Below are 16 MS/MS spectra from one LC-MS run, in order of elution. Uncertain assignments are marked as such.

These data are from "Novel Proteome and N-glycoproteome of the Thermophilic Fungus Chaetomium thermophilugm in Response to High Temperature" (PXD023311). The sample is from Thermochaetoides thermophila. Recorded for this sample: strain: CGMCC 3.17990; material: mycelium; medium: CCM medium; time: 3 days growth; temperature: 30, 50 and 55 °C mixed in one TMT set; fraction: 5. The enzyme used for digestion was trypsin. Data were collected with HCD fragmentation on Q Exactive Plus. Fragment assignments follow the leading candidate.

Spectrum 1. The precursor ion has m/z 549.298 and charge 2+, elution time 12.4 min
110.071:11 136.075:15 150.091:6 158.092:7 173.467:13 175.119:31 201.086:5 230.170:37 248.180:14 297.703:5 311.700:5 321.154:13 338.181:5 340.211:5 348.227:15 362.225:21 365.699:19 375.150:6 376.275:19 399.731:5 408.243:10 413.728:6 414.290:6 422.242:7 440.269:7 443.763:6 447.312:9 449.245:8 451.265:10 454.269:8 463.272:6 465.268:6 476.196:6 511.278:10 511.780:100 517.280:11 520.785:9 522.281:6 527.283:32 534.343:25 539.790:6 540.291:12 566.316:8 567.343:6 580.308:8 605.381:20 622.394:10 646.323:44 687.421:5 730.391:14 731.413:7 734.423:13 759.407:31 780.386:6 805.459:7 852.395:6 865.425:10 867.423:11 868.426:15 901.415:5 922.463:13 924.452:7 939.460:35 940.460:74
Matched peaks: y1 +R = 175.119; y2 +Y = 338.181; y3 +I = 451.265; y4 +E = 580.308; y6 +AE = 780.386; b3 +[TMT6plex]-SAE = 517.280; b4 +E = 646.323; b5 +I = 759.407; b6 +Y = 922.463; y1-NH3 = 158.092; y2-NH3 = 321.154; a5 = 731.413; p-H2O++ = 539.790; Y immonium = 136.075; tag ion = 230.170; p-H2O++ M+1 = 540.291
Potential peptides:
#1 [TMT6plex]-SAEEIYR with an M+1 precursor	near certain
Modifications: a TMT 6/10/11-plex tag on the N-terminus
Calculated monoisotopic mass: 1095.5763 Da

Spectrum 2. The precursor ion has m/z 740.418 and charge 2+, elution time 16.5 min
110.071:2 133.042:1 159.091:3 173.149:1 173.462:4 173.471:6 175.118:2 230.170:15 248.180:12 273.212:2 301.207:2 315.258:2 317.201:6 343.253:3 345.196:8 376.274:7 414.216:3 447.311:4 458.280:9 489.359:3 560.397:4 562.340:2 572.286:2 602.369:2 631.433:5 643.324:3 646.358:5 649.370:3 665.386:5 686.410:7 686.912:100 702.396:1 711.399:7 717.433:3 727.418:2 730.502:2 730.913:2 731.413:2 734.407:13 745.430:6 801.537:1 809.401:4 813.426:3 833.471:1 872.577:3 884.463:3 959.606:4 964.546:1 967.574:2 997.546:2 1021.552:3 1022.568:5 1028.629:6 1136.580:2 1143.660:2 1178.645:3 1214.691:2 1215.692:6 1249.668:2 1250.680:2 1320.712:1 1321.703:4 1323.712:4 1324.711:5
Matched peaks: y1 +K[TMT6plex] = 376.274; y4 +PC[Carbamidomethyl]T = 734.407; y5 +V = 833.471; y7 +TS = 1021.552; y8 +D = 1136.580; b1 +[TMT6plex]-I = 343.253; b2 +D = 458.280; b4 +TS = 646.358; b5 +V = 745.430; b5-H2O = 727.418; a1 = 315.258; a5 = 717.433; p-H2O++ = 730.913; C(cam) immonium = 133.042; tag ion = 230.170; p-H2O++ M+1 = 731.413
Potential peptides:
#1 [TMT6plex]-IDTSVPC[Carbamidomethyl]TK[TMT6plex] with an M+1 precursor	near certain
Modifications: a TMT 6/10/11-plex tag on the N-terminus, carbamidomethylation on C7 and a TMT 6/10/11-plex tag on K9
Calculated monoisotopic mass: 1477.8216 Da

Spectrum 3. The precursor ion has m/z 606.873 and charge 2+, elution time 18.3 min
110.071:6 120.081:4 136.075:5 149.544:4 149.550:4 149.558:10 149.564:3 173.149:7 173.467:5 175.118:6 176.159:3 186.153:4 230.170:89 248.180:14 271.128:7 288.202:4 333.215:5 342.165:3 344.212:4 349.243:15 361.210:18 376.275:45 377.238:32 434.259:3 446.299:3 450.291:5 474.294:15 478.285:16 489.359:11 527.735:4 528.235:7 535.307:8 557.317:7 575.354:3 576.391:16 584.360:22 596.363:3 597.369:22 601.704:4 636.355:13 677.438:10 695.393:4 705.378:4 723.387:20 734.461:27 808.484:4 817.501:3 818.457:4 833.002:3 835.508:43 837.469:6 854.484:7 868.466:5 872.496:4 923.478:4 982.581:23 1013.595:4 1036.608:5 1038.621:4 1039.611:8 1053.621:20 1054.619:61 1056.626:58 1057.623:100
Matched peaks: y1 +K[TMT6plex] = 376.275; y2 +I = 489.359; y3 +S = 576.391; y4 +T = 677.438; y5 +G = 734.461; y6 +T = 835.508; b1 +[TMT6plex]-F = 377.238; b2 +T = 478.285; b3 +G = 535.307; b4 +T = 636.355; b5 +S = 723.387; y6-H2O = 817.501; b5-H2O = 705.378; b6-H2O = 818.457; a1 = 349.243; a2 = 450.291; a5 = 695.393; p-H2O++ = 597.369; F immonium = 120.081; tag ion = 230.170
Potential peptides:
#1 [TMT6plex]-FTGTSIK[TMT6plex] with an M+1 precursor	near certain
Modifications: a TMT 6/10/11-plex tag on the N-terminus and a TMT 6/10/11-plex tag on K7
Calculated monoisotopic mass: 1210.7327 Da

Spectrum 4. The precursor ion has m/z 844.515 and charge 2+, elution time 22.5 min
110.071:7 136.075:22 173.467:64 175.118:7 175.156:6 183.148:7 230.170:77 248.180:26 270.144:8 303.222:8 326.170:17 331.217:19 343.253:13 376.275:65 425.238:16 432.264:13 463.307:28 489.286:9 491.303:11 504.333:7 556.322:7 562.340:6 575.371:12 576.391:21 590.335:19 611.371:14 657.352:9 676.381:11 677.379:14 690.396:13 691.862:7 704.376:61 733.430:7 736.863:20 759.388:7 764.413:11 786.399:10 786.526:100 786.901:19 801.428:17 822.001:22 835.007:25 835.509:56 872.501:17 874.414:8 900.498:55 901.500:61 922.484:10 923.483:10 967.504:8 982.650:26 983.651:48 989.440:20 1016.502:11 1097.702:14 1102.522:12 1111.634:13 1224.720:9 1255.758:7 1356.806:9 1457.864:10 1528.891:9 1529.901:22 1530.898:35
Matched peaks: y1 +K[TMT6plex] = 376.275; y2 +S = 463.307; y3 +L = 576.391; y5 +PI = 786.526; y7 +PV = 982.650; b1 +[TMT6plex]-T = 331.217; b2 +T = 432.264; b3 +G = 489.286; b4 +T = 590.335; b5 +N = 704.376; b6 +P = 801.428; b7 +V = 900.498; a1 = 303.222; a4 = 562.340; a5 = 676.381; a7 = 872.501; tag ion = 230.170; a5 M+1 = 677.379; b7 M+1 = 901.500; y7 M+1 = 983.651
Potential peptides:
#1 [TMT6plex]-TTGTNPVPILSK[TMT6plex] with an M+2 precursor	near certain
Modifications: a TMT 6/10/11-plex tag on the N-terminus and a TMT 6/10/11-plex tag on K12
Calculated monoisotopic mass: 1685.0129 Da

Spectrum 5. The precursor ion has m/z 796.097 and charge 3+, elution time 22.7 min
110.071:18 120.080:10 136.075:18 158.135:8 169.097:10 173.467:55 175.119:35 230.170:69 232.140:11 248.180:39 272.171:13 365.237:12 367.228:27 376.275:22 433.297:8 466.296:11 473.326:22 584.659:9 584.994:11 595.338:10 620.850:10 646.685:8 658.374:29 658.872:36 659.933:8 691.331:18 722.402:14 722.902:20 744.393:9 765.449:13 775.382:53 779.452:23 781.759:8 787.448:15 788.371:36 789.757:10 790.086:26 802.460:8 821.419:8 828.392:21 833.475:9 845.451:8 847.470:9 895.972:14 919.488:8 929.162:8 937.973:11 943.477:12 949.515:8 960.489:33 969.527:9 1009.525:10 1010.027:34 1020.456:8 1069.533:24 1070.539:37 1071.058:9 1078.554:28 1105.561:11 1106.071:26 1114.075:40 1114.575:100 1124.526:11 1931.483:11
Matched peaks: y1 +R = 175.119; y6 = 691.331; y7 +H = 828.392; y9 +QI = 1069.533; y15++ = 1009.525; b1 +[TMT6plex]-H = 367.228; b2 +V = 466.296; b3 +E = 595.338; b7++ = 658.374; b8++ +Q = 722.402; b10++ +IH = 847.470; p-NH3+++ = 789.757; H immonium = 110.071; F immonium = 120.080; tag ion = 230.170; b7++ M+1 = 658.872; b8++ M+1 = 722.902; p-NH3+++ M+1 = 790.086; y15++ M+1 = 1010.027; y9 M+1 = 1070.539
Potential peptides:
#1 [TMT6plex]-HVETFK[TMT6plex]DQIHGWMAAR with an M+2 precursor	near certain
Modifications: a TMT 6/10/11-plex tag on the N-terminus and a TMT 6/10/11-plex tag on K6
Calculated monoisotopic mass: 2383.2625 Da

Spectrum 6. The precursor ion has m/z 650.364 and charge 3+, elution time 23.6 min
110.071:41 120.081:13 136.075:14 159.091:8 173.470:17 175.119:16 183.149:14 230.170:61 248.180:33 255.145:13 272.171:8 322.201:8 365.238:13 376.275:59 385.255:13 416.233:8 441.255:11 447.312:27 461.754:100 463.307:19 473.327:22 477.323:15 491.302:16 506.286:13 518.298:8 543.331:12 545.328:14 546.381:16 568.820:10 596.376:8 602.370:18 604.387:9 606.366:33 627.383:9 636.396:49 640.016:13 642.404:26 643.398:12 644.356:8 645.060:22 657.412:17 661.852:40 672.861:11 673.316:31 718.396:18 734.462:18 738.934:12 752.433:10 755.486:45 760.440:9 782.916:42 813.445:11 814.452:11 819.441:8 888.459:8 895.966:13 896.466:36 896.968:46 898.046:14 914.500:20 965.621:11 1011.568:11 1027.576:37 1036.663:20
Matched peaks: no ion series assigned
Potential peptides: unidentified

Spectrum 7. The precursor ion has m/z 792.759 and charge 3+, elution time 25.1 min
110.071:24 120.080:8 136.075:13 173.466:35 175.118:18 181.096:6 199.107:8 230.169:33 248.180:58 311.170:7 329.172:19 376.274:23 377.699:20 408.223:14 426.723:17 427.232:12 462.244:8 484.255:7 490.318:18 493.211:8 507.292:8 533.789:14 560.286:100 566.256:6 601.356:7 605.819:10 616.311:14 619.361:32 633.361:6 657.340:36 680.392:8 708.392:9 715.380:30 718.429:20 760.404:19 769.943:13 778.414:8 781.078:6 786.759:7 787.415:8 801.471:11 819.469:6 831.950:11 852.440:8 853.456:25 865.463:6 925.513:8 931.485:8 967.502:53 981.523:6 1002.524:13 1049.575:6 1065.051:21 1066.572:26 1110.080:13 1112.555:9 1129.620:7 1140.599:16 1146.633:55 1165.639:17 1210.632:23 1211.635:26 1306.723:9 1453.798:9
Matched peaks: y1 +K[TMT6plex] = 376.274; y2 +N = 490.318; y3 +E = 619.361; y4 +V = 718.429; y5 +M[Oxidation] = 865.463; y8 +PTF = 1210.632; y8++ = 605.819; b3 +[TMT6plex]-SQD = 560.286; b4 +P = 657.340; b6 +PV = 853.456; b7 +N = 967.502; b8 +V = 1066.572; b9 +V = 1165.639; y5-CH4SO = 801.471; y7-CH4SO = 1049.575; y8-CH4SO = 1146.633; internal PVN = 311.170; internal PPVN = 408.223; internal PTFM[Oxidation] = 493.211; internal PPVNV = 507.292; F immonium = 120.080; tag ion = 230.169; y8 M+1 = 1211.635
Potential peptides:
#1 [TMT6plex]-SQDPPVNVVPTFM[Oxidation]VENK[TMT6plex] with an M+1 precursor	near certain
Modifications: a TMT 6/10/11-plex tag on the N-terminus, oxidation on M13 and a TMT 6/10/11-plex tag on K17
Calculated monoisotopic mass: 2374.2608 Da

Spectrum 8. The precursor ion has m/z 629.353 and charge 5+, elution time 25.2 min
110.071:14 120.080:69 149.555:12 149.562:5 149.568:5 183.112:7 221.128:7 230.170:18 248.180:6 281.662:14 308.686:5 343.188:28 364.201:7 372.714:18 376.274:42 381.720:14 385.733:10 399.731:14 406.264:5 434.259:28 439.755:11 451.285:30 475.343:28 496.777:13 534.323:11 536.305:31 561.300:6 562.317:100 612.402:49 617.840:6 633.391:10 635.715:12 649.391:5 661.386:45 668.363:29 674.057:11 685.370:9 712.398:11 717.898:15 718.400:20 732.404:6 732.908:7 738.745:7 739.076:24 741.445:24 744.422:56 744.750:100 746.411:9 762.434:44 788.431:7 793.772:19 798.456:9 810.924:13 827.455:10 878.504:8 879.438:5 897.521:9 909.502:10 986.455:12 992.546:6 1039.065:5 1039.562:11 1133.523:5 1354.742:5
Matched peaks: y1 +K[TMT6plex] = 376.274; y2 +V = 475.343; y3 +H = 612.402; y4 +E = 741.445; y5 +H = 878.504; y5++ = 439.755; y6 +N = 992.546; y6++ = 496.777; y7++ +E = 561.300; y8++ +L = 617.840; y9++ +T = 668.363; y10++ +V = 717.898; y12+++ +K[TMT6plex]I = 635.715; y13+++ +D = 674.057; y14+++ +D = 712.398; y15+++ +P = 744.750; y16+++ +F = 793.772; y17+++ +T = 827.455; b2 +[TMT6plex]-GF = 434.259; b3 +Q = 562.317; b4 +V = 661.386; b5 +T = 762.434; b6 +F = 909.502; b5-H2O = 744.422; b10-H2O++ = 788.431; a2 = 406.264; a3 = 534.323; a4 = 633.391; internal PDDK[TMT6plex] = 685.370; internal PDDK[TMT6plex]I = 798.456; internal PDDK[TMT6plex]IV = 897.521; H immonium = 110.071; F immonium = 120.080; tag ion = 230.170; y10++ M+1 = 718.400
Potential peptides:
#1 [TMT6plex]-GFQVTFPDDK[TMT6plex]IVTLENHEHVK[TMT6plex] with an M+2 precursor	near certain
Modifications: a TMT 6/10/11-plex tag on the N-terminus, a TMT 6/10/11-plex tag on K10 and a TMT 6/10/11-plex tag on K21
Calculated monoisotopic mass: 3139.7275 Da

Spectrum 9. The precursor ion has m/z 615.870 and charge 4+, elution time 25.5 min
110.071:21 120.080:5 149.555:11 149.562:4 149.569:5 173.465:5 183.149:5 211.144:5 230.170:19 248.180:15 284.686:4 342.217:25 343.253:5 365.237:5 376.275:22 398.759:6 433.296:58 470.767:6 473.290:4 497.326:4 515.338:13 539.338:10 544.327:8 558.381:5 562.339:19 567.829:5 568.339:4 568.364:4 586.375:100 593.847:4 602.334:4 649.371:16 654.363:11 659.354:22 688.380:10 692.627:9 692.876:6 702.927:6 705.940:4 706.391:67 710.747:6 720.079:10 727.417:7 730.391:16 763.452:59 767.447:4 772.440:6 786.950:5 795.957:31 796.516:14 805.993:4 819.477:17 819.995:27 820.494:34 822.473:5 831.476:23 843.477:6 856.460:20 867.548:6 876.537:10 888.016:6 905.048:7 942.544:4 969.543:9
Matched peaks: y1 +K[TMT6plex] = 376.275; y2 +G = 433.296; y3 +E = 562.339; y4 +S = 649.371; y5 +G = 706.391; y6 +L = 819.477; y9++ +K[TMT6plex]DL = 702.927; y10++ +E = 767.447; y11++ +G = 795.957; y12++ +A = 831.476; y13++ +L = 888.016; b1 +[TMT6plex]-L = 343.253; b3 +AT = 515.338; b4 +A = 586.375; b6 +PL = 796.516; b7 +A = 867.548; b10++ +GEK[TMT6plex] = 705.940; b11++ +D = 763.452; b12++ +L = 819.995; b13++ +L = 876.537; b14++ +G = 905.048; y3-H2O = 544.327; y5-H2O = 688.380; y11-H2O++ = 786.950; y12-H2O++ = 822.473; b3-H2O = 497.326; b4-H2O = 568.364; a4 = 558.381; internal PL-CO = 183.149; internal PL = 211.144; internal K[TMT6plex]D = 473.290; internal EK[TMT6plex]D = 602.334; internal GEK[TMT6plex]D = 659.354; tag ion = 230.170; b12++ M+1 = 820.494
Potential peptides:
#1 [TMT6plex]-LATAPLAGEK[TMT6plex]DLLGSEGK[TMT6plex] with an M+3 precursor	near certain
Modifications: a TMT 6/10/11-plex tag on the N-terminus, a TMT 6/10/11-plex tag on K10 and a TMT 6/10/11-plex tag on K18
Calculated monoisotopic mass: 2456.4459 Da

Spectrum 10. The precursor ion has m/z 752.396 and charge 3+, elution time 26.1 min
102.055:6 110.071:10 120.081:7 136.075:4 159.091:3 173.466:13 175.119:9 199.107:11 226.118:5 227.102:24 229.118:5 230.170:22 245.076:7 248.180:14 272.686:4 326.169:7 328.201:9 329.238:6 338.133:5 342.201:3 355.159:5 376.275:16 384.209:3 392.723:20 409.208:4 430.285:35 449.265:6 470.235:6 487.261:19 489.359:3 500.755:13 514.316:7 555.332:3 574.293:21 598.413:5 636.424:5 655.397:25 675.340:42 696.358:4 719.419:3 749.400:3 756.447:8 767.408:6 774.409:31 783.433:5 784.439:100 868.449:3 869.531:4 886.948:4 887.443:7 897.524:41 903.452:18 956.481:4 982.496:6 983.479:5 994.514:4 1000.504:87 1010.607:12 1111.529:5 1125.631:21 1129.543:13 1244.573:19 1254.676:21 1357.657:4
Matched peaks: y1 +R = 175.119; y4 +PTN = 487.261; y5 +S = 574.293; y6 +T = 675.340; y7 +V = 774.409; y8 +E = 903.452; y9 +P = 1000.504; y9++ = 500.755; y10 +E = 1129.543; y11 +D = 1244.573; y12 +L = 1357.657; b1 +[TMT6plex]-V = 329.238; b2 +T = 430.285; b4 +PQ = 655.397; b5 +E = 784.439; b6 +L = 897.524; b7 +L = 1010.607; b8 +D = 1125.631; b9 +E = 1254.676; y4-NH3 = 470.235; y9-H2O = 982.496; y9-NH3 = 983.479; y10-H2O = 1111.529; b5-NH3 = 767.408; a5 = 756.447; a6 = 869.531; internal TP = 199.107; internal PQ = 226.118; internal EP = 227.102; internal LD = 229.118; internal DE = 245.076; internal PEV = 326.169; internal LLD = 342.201; internal PQE = 355.159; internal PQELLD = 696.358; E immonium = 102.055; tag ion = 230.170
Potential peptides:
#1 [TMT6plex]-VTPQELLDEPEVTSPTNR with an M+1 precursor	near certain
Modifications: a TMT 6/10/11-plex tag on the N-terminus
Calculated monoisotopic mass: 2253.1691 Da

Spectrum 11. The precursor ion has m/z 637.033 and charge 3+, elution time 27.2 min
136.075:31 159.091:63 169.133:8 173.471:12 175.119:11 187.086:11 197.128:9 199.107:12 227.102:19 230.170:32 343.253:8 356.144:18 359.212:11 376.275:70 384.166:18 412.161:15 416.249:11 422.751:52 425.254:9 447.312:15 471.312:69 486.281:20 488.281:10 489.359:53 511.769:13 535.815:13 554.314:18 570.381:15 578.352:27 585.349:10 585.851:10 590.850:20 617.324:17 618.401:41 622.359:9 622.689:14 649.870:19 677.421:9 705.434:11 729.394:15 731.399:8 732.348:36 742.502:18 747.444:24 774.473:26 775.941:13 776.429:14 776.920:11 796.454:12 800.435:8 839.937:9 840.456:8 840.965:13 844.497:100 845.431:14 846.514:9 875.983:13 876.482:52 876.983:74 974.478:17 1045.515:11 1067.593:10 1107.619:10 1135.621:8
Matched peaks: no ion series assigned
Potential peptides: unassigned

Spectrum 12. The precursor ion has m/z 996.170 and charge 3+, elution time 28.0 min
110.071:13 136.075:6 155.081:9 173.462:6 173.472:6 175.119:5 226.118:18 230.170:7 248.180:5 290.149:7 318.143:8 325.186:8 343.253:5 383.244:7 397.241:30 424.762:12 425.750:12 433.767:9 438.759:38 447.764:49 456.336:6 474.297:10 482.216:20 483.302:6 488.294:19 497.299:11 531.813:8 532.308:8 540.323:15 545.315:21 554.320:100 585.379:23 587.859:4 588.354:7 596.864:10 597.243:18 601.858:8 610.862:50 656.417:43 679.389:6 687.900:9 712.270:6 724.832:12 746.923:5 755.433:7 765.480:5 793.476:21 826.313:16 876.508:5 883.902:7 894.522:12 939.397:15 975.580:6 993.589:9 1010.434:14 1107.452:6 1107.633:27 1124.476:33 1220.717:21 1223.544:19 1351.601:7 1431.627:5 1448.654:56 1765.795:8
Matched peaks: y1 +R = 175.119; y3 +FC[Carbamidomethyl] = 482.216; y4 +D = 597.243; y5 +D = 712.270; y6 +N = 826.313; y7 +L = 939.397; y8 +A = 1010.434; y9 +N = 1124.476; y10 +V = 1223.544; y11 +Q = 1351.601; y12 +P = 1448.654; y12++ = 724.832; y15 +PGY = 1765.795; b1 +[TMT6plex]-L = 343.253; b2 +I = 456.336; b3 +E = 585.379; b4 +A = 656.417; b5 +H = 793.476; b5++ = 397.241; b6 +T = 894.522; b6++ = 447.764; b7 +V = 993.589; b7++ = 497.299; b8 +N = 1107.633; b8++ = 554.320; b9 +L = 1220.717; b9++ = 610.862; b11++ +PG = 687.900; y9-NH3 = 1107.452; y12-NH3 = 1431.627; b6-H2O = 876.508; b6-H2O++ = 438.759; b7-H2O = 975.580; b7-H2O++ = 488.294; b8-H2O++ = 545.315; b9-H2O++ = 601.858; b11-NH3++ = 679.389; a5 = 765.480; internal PG = 155.081; internal PQ = 226.118; internal PGY = 318.143; internal NLP = 325.186; H immonium = 110.071; Y immonium = 136.075; tag ion = 230.170
Potential peptides:
#1 [TMT6plex]-LIEAHTVNLPGYPQVNALNDDFC[Carbamidomethyl]R with an M+1 precursor	near certain
Modifications: a TMT 6/10/11-plex tag on the N-terminus and carbamidomethylation on C23
Calculated monoisotopic mass: 2984.5017 Da

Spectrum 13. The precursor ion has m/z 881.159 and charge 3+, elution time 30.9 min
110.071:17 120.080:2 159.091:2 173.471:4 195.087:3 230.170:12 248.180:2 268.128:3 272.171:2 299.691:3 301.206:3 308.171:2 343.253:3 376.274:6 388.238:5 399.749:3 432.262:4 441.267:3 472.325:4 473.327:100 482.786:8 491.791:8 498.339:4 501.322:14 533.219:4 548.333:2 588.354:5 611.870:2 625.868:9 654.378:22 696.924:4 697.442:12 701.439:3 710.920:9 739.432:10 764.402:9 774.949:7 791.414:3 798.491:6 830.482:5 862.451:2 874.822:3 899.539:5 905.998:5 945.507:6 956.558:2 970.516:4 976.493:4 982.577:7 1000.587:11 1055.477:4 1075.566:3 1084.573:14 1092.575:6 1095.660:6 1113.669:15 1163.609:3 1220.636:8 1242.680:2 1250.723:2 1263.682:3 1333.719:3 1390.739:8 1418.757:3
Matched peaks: y1 +K[TMT6plex] = 376.274; y2 +P = 473.327; y3 +D = 588.354; y4 +L = 701.439; y5 +E = 830.482; y6 +D = 945.507; y7 +F = 1092.575; y8 +A = 1163.609; y9 +G = 1220.636; y10 +L = 1333.719; y11 +G = 1390.739; y12++ +H = 764.402; b1 +[TMT6plex]-A = 301.206; b2 +S = 388.238; b3 +L = 501.322; b5 +PV = 697.442; b6 +T = 798.491; b7 +T = 899.539; b8 +T = 1000.587; b9 +L = 1113.669; b10 +H = 1250.723; b10++ = 625.868; b11++ +G = 654.378; b12++ +L = 710.920; b13++ +G = 739.432; b14++ +A = 774.949; b16++ +FD = 905.998; b17++ +E = 970.516; b19++ +LD = 1084.573; b8-H2O = 982.577; b9-H2O = 1095.660; p-H2O+++ = 874.822; internal HG = 195.087; internal LHG = 308.171; H immonium = 110.071; F immonium = 120.080; tag ion = 230.170
Potential peptides:
#1 [TMT6plex]-ASLPVTTTLHGLGAFDELDPK[TMT6plex] with an M+1 precursor	near certain
Modifications: a TMT 6/10/11-plex tag on the N-terminus and a TMT 6/10/11-plex tag on K21
Calculated monoisotopic mass: 2639.4576 Da

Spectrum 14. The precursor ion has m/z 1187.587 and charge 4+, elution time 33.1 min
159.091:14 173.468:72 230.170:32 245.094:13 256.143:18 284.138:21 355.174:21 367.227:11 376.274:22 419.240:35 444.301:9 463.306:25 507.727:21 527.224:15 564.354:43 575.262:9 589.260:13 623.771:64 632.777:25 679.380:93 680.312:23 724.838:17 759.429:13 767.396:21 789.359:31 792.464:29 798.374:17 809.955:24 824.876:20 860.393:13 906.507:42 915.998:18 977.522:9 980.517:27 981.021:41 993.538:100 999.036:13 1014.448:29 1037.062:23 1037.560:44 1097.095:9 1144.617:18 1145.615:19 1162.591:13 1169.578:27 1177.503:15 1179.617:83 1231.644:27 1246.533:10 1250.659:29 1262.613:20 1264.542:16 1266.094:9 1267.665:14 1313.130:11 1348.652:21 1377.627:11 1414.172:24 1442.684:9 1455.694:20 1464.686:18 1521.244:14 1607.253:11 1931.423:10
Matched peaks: y1 +K[TMT6plex] = 376.274; y2 +S = 463.306; y3 +T = 564.354; y4 +D = 679.380; y5 +I = 792.464; y6 +N = 906.507; y7 +S = 993.538; y8 +W = 1179.617; y9 +A = 1250.659; y11++ +PW = 767.396; b1 +[TMT6plex]-H = 367.227; b5 = 798.374; b7 +TD = 1014.448; b7++ = 507.727; b8 +Y = 1177.503; b8++ = 589.260; b9 +S = 1264.542; b9++ = 632.777; b10 +I = 1377.627; b11++ +A = 724.838; b12++ +E = 789.359; b13++ +A = 824.876; b14++ +A = 860.393; b17++ +FNK[TMT6plex] = 1169.578; b19++ +GE = 1262.613; b20++ +T = 1313.130; b21++ +A = 1348.652; b22++ +M = 1414.172; b23++ +T = 1464.686; b24++ +I = 1521.244; y8-NH3 = 1162.591; b9-H2O = 1246.533; b9-H2O++ = 623.771; b10-H2O++ = 680.312; b23-H2O++ = 1455.694; internal PW-CO = 256.143; internal PW = 284.138; internal PWA = 355.174; W immonium = 159.091; tag ion = 230.170
Potential peptides:
#1 [TMT6plex]-HMNADTDYSIAEAAFNK[TMT6plex]GETAMTINGPWAWSNIDTSK[TMT6plex] with an M+2 precursor	toss-up
#2 [TMT6plex]-HMNADTDYSIAEAAFNK[TMT6plex]GETAMTIN[Deamidated]GPWAWSNIDTSK[TMT6plex] with an M+1 precursor	long shot

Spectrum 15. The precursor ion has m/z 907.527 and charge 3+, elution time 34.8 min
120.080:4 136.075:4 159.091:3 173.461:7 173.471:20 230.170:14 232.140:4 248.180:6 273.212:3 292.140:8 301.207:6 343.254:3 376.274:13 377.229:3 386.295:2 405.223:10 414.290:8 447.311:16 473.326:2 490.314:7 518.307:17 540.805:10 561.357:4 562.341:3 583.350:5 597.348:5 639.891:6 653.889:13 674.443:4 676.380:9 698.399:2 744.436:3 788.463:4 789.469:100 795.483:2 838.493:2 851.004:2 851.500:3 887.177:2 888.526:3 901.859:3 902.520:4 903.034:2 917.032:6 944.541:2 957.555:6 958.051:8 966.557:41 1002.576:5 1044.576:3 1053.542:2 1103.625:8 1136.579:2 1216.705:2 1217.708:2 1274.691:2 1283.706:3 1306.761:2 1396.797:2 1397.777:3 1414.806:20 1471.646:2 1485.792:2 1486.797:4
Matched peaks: y1 +K[TMT6plex] = 376.274; y2 +A = 447.311; y3 +D = 562.341; y4 +N = 676.380; y6 +VL = 888.526; y7 +N = 1002.576; y8 +T = 1103.625; y9 +L = 1216.705; y11 +PT = 1414.806; b1 +[TMT6plex]-A = 301.207; b2 +I = 414.290; b3 +F = 561.357; b4 +L = 674.443; b5 +D = 789.469; b7++ +PH[Carbamidomethyl] = 540.805; b8++ +L = 597.348; b9 +L = 1306.761; b9++ = 653.889; b14++ = 917.032; b15++ +V = 966.557; y11-H2O = 1396.797; y11-NH3 = 1397.777; b13-H2O++ = 851.004; b15-H2O++ = 957.555; b15-NH3++ = 958.051; a1 = 273.212; a2 = 386.295; p-NH3+++ = 901.859; internal PH[Carbamidomethyl] = 292.140; internal PH[Carbamidomethyl]L = 405.223; internal PH[Carbamidomethyl]LL = 518.307; F immonium = 120.080; tag ion = 230.170; b13-H2O++ M+1 = 851.500; y9 M+1 = 1217.708
Potential peptides:
#1 [TMT6plex]-AIFLDPH[Carbamidomethyl]LLPTLTNVLNDAK[TMT6plex]	toss-up
#2 [TMT6plex]-AIFLD[Carbamidomethyl]PHLLPTLTNVLNDAK[TMT6plex]	long shot

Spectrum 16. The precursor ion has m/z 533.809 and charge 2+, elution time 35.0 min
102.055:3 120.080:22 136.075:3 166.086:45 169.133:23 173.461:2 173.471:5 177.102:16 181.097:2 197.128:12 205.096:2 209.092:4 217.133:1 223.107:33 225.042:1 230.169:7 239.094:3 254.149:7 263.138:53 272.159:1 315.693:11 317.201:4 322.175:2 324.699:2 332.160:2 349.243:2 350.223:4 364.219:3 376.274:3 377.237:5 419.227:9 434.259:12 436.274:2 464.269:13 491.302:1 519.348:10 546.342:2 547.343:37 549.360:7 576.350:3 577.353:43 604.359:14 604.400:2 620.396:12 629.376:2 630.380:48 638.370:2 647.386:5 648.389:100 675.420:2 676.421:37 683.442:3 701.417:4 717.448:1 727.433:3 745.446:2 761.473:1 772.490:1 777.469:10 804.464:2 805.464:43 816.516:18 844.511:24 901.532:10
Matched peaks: y1 +F = 166.086; y2 +G = 223.107; y3 +V = 322.175; y4 +P = 419.227; b1 +[TMT6plex]-F = 377.237; b2 +G = 434.259; b3 +L = 547.343; b4 +T = 648.389; b5 +P = 745.446; b6 +V = 844.511; b7 +G = 901.532; y2-H2O = 205.096; b4-H2O = 630.380; b5-H2O = 727.433; a1 = 349.243; a3 = 519.348; a4 = 620.396; a5 = 717.448; a6 = 816.516; internal PV-CO = 169.133; internal PV = 197.128; internal PVG = 254.149; internal GLT = 272.159; F immonium = 120.080; tag ion = 230.169
Potential peptides:
#1 [TMT6plex]-FGLTPVGF	near certain
Modifications: a TMT 6/10/11-plex tag on the N-terminus
Calculated monoisotopic mass: 1065.6062 Da